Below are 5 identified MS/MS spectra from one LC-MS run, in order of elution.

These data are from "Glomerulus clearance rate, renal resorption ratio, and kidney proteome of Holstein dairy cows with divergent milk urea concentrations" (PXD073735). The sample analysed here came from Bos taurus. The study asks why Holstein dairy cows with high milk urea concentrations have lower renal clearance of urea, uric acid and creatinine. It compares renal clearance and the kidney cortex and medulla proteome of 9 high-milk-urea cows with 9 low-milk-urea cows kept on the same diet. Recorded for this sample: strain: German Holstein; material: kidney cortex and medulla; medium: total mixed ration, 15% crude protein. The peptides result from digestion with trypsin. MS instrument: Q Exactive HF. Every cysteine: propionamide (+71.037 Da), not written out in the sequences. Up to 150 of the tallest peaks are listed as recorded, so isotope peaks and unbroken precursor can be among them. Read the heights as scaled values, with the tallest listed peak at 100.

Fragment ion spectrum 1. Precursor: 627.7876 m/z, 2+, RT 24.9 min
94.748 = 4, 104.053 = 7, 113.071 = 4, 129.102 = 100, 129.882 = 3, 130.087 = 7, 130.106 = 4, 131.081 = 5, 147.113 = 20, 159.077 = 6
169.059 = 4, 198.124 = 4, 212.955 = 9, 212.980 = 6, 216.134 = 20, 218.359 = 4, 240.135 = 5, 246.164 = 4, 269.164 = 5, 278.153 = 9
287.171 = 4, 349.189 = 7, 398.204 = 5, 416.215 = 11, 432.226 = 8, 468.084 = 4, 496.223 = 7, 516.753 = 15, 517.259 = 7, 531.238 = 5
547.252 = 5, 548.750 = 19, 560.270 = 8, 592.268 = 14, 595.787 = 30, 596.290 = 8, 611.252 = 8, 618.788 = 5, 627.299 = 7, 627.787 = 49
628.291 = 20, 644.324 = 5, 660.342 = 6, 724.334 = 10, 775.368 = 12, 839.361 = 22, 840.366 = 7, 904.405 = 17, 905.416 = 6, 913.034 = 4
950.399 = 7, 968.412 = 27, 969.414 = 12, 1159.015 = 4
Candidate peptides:
1) ASKEDIDM(+15.99)AMK	secure
Mods: oxidation on M8
Formula: C50H87N13O20S2
Neutral mass: 1253.561 Da
Ion assignments: 147.113 (y1 +K), 278.153 (y2 +M), 349.189 (y3 +A), 496.223 (y4 +M(+15.99)), 611.252 (y5 +D), 724.334 (y6 +I), 839.361 (y7 +D), 968.412 (y8 +E), 548.750 (y9²⁺ +K), 592.268 (y10²⁺ +S), 159.077 (b2 +AS), 287.171 (b3 +K), 416.215 (b4 +E), 531.238 (b5 +D), 644.324 (b6 +I), 129.102 (y1-H2O), 130.087 (y1-NH3), 432.226 (y4-CH4SO), 547.252 (y5-CH4SO), 660.342 (y6-CH4SO), 775.368 (y7-CH4SO), 904.405 (y8-CH4SO), 950.399 (y8-H2O), 516.753 (y9-CH4SO²⁺), 560.270 (y10-CH4SO²⁺), 269.164 (b3-H2O), 398.204 (b4-H2O), 131.081 (a2), 595.787 (p-CH4SO²⁺), 618.788 (p-H2O²⁺), 627.787 (p²⁺), 198.124 (SK-H2O internal), 216.134 (SK internal), 104.053 (imm. M), 130.106 (y1-H2O M+1), 517.259 (y9-CH4SO²⁺ M+1), 596.290 (p-CH4SO²⁺ M+1), 628.291 (p²⁺ M+1), 840.366 (y7 M+1), 905.416 (y8-CH4SO M+1), 969.414 (y8 M+1)

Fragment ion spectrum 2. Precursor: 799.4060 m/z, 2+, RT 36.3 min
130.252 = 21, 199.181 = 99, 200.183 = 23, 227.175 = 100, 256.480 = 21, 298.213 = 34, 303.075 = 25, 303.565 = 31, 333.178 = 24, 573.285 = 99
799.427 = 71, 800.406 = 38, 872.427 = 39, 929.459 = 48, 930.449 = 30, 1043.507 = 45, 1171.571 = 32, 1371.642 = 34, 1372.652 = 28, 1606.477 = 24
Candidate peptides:
1) IIAEGANGPTTPE(+14.02)ADK	probable
Mods: methylation on E13
Formula: C68H112N18O26
Neutral mass: 1596.797 Da
Ion assignments: 333.178 (y3 +ADK), 573.285 (y5 +PE(+14.02)), 872.427 (y8 +PTT), 929.459 (y9 +G), 1043.507 (y10 +N), 1171.571 (y12 +GA), 1371.642 (y14 +AE), 227.175 (b2 +II), 298.213 (b3 +A), 199.181 (a2), 200.183 (a2 M+1), 1372.652 (y14 M+1)

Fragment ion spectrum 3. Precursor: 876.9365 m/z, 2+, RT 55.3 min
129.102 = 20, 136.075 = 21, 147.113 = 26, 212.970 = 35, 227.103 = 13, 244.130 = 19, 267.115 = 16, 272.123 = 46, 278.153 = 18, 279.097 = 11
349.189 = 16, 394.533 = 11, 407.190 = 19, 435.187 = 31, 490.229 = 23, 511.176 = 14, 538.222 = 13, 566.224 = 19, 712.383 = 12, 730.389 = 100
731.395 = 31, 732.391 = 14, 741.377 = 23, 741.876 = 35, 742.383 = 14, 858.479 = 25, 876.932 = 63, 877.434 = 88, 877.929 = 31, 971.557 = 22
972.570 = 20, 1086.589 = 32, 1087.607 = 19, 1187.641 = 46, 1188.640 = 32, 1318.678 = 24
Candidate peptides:
1) N(+0.98)GVYMTDIKPQGVAMK	secure
Mods: deamidation on N1
Formula: C76H125N19O24S2
Neutral mass: 1751.858 Da
Ion assignments: 147.113 (y1 +K), 278.153 (y2 +M), 349.189 (y3 +A), 730.389 (y7), 858.479 (y8 +K), 971.557 (y9 +I), 1086.589 (y10 +D), 1187.641 (y11 +T), 1318.678 (y12 +M), 741.377 (y13²⁺ +Y), 272.123 (b3 +N(+0.98)GV), 435.187 (b4 +Y), 566.224 (b5 +M), 129.102 (y1-H2O), 244.130 (a3), 407.190 (a4), 876.932 (p²⁺), 136.075 (imm. Y), 731.395 (y7 M+1), 741.876 (y13²⁺ M+1), 742.383 (y13²⁺ M+2), 877.434 (p²⁺ M+1), 877.929 (p²⁺ M+2), 1188.640 (y11 M+1)

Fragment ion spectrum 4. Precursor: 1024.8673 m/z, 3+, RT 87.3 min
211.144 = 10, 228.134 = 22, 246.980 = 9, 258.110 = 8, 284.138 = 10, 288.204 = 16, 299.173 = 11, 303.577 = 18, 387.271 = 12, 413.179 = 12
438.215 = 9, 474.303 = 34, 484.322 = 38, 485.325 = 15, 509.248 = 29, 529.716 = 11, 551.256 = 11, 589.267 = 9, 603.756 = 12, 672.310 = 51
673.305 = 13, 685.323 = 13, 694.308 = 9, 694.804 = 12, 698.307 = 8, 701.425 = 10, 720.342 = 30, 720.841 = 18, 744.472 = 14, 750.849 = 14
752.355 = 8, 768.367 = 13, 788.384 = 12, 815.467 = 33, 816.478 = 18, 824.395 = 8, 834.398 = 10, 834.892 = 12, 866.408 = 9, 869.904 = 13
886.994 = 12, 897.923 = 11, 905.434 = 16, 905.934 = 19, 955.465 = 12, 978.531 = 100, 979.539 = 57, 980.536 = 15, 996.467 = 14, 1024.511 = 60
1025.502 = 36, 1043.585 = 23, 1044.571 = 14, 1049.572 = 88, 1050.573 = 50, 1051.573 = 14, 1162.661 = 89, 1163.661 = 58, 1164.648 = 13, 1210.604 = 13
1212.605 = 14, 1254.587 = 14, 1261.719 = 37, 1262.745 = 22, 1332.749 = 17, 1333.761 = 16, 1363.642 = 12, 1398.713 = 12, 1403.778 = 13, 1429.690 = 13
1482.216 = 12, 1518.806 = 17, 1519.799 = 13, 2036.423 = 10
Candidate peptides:
1) ASHAAAYPWEGLNALDAAVLAYNNLSVLR with an M+2 precursor	secure
Mods: none
Formula: C139H212N38O41
Neutral mass: 3071.580 Da (M+2 peak)
Ion assignments: 288.204 (y2 +LR), 387.271 (y3 +V), 474.303 (y4 +S), 701.425 (y6 +NL), 815.467 (y7 +N), 978.531 (y8 +Y), 1049.572 (y9 +A), 1162.661 (y10 +L), 1261.719 (y11 +V), 1332.749 (y12 +A), 1403.778 (y13 +A), 1518.806 (y14 +D), 438.215 (b5), 509.248 (b6 +A), 672.310 (b7 +Y), 1254.587 (b12), 720.342 (b14²⁺ +NA), 834.398 (b16²⁺ +LD), 869.904 (b17²⁺ +A), 905.434 (b18²⁺ +A), 768.367 (b15-NH3²⁺), 228.134 (LN internal), 258.110 (DAA internal), 284.138 (PW internal), 299.173 (LNA internal), 413.179 (PWE internal), 720.841 (b14²⁺ M+1), 834.892 (b16²⁺ M+1), 905.934 (b18²⁺ M+1), 979.539 (y8 M+1), 980.536 (y8 M+2), 1050.573 (y9 M+1), 1051.573 (y9 M+2), 1163.661 (y10 M+1), 1333.761 (y12 M+1), 1519.799 (y14 M+1)

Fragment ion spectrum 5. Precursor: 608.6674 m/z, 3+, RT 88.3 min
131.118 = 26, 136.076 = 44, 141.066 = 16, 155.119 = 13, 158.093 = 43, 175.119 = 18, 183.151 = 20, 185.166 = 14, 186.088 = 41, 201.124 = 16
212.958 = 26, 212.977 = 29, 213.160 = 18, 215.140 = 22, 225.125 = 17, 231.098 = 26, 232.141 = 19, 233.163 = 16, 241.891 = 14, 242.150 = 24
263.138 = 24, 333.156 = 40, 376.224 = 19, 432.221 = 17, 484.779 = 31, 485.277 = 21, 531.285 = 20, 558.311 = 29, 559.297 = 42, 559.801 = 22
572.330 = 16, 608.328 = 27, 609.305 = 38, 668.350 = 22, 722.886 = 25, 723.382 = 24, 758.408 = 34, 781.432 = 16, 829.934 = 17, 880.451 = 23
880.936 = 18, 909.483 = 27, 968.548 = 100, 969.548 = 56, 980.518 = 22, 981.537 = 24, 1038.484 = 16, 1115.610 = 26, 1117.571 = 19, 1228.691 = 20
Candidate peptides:
1) NAFYVLFPIWFHLR with an M+1 precursor	secure
Mods: none
Formula: C94H127N21O17
Neutral mass: 1822.980 Da (M+1 peak)
Ion assignments: 175.119 (y1 +R), 572.330 (y4 +FHL), 758.408 (y5 +W), 968.548 (y7 +PI), 484.779 (y7²⁺), 1115.610 (y8 +F), 558.311 (y8²⁺), 1228.691 (y9 +L), 186.088 (b2 +NA), 333.156 (b3 +F), 158.093 (a2), 608.328 (p³⁺), 376.224 (YVL internal), 136.076 (imm. Y), 485.277 (y7²⁺ M+1), 969.548 (y7 M+1)